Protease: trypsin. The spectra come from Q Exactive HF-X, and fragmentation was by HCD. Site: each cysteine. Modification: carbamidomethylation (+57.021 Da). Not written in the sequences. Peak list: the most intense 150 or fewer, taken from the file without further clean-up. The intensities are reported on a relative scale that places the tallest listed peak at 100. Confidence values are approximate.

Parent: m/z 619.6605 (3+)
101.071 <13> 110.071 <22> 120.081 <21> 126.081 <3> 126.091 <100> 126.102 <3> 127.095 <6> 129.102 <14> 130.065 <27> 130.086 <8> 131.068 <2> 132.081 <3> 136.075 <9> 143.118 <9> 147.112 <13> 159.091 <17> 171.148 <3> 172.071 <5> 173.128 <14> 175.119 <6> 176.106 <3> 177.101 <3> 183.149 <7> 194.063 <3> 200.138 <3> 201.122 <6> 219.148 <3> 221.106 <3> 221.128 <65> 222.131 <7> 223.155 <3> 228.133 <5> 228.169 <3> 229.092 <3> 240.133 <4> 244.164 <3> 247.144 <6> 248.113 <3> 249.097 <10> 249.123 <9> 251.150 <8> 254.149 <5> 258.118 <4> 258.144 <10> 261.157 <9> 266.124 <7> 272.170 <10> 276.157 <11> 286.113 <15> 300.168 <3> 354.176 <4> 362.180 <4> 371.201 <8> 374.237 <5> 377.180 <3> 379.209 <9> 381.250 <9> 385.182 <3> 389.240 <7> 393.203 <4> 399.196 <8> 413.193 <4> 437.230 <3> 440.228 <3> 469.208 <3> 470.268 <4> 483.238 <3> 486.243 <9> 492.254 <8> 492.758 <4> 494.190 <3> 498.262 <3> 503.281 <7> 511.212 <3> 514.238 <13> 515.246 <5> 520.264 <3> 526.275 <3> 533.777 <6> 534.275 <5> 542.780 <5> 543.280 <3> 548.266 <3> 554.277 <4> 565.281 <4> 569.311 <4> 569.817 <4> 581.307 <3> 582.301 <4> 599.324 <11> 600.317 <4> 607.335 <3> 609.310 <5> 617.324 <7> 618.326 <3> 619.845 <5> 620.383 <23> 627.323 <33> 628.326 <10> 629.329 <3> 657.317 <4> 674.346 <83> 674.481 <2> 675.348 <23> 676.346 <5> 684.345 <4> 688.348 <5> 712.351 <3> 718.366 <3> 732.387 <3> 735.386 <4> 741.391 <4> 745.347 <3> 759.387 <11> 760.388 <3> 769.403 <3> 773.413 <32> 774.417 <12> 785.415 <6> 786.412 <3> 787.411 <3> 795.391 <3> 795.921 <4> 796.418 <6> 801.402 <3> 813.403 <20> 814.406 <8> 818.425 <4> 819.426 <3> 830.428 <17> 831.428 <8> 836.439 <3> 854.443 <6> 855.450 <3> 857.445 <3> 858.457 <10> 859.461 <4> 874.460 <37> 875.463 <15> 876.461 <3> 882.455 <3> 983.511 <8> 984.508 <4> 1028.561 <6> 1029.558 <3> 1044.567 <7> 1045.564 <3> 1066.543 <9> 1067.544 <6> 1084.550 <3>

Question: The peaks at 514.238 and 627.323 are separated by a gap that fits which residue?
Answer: Measured gap 113.085 versus residue mass 113.084: a match to leucine or isoleucine (L/I).

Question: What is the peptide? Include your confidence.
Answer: TFQHLWK(+42.01)TVGNNIEK
Chance of being right: 99%

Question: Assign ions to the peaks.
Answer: 126.091 is K(ac)-NH3 immonium, 674.346 is y6, 221.128 is a2, 874.460 is y8, 627.323 is b5, 773.413 is y7, 675.348 is y6 isotope, 110.071 is H immonium, 120.081 is F immonium, 813.403 is b6, 159.091 is W immonium, 286.113 is internal-GNN, 875.463 is y8 isotope, 173.128 is internal-TV-CO, 129.102 is y1-H2O, 101.071 is Q immonium, 147.112 is y1, 514.238 is b4, 774.417 is y7 isotope, 276.157 is y2, 599.324 is a5, 628.326 is b5 isotope, 258.144 is y2-H2O, 143.118 is K(ac) immonium, 379.209 is internal-QHL, 486.243 is a4, 1066.543 is b8-H2O, 249.123 is b2, 492.254 is b7 2+, 814.406 is b6 isotope, 251.150 is internal-HL, 399.196 is internal-GNNI, 130.086 is y1-NH3, 983.511 is b7, 266.124 is internal-QH, 617.324 is y5, 222.131 is a2 isotope, 503.281 is y4, 389.240 is y3, 1044.567 is y9, 201.122 is internal-TV, 796.418 is y13-NH3 2+, 1067.544 is b8-H2O isotope, 533.777 is b8-H2O 2+, 127.095 is K(ac)-NH3 immonium isotope, 676.346 is y6 2nd isotope, 609.310 is b5-H2O, 172.071 is internal-GN, 228.133 is internal-NI, 515.246 is b4 isotope, 534.275 is b8-H2O 2+ isotope, 542.780 is b8 2+, 984.508 is b7 isotope, 657.317 is y6-NH3, 413.193 is internal-FQH, 795.921 is y13-H2O 2+, 492.758 is b7 2+ isotope, 1045.564 is y9 isotope, 200.138 is internal-NI-CO, 300.168 is internal-LW, 1084.550 is b8, 526.275 is internal-FQHL, 223.155 is internal-HL-CO, 543.280 is b8 2+ isotope, 876.461 is y8 2nd isotope, 618.326 is y5 isotope, 795.391 is b6-H2O, 377.180 is b3, 437.230 is internal-HLW, 385.182 is internal-VGNN, 732.387 is y12-NH3 2+, 629.329 is b5 2nd isotope, 229.092 is internal-NN, 607.335 is internal-HLWK(+42.01)

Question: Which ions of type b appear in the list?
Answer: b2, b3, b4, b5, b6, b7 and b8.

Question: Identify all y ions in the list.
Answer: y1, y2, y3, y4, y5, y6, y7, y8 and y9.

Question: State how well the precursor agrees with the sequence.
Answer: Theoretical m/z = 619.6600, thus error = +0.9 ppm.